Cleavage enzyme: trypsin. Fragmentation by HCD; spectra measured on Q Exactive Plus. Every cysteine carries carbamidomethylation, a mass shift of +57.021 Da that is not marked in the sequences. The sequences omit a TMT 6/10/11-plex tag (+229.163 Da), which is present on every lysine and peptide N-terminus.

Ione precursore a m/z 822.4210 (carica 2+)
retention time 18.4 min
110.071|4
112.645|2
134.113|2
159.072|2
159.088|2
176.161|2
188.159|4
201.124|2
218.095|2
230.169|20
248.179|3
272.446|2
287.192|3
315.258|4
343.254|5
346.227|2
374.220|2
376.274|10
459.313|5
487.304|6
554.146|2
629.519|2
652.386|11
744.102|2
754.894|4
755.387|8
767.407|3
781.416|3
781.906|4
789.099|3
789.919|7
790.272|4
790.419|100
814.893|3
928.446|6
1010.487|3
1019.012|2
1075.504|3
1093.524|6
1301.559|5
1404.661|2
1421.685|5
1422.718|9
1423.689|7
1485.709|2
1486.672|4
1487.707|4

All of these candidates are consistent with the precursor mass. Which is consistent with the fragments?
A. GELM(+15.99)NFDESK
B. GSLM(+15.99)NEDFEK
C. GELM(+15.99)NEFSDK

The peptide is GSLM(+15.99)NEDFEK (B).

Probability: 99%
Assigned peaks: y1 376.274, y3 652.386, y4 767.407, y6 1010.487, b1 287.192, b2 374.220, b3 487.304, y7-CH4SO 1093.524, b7-CH4SO 928.446, a2 346.227, a3 459.313, precursor-CH4SO++ 790.419, cleaved tag 230.169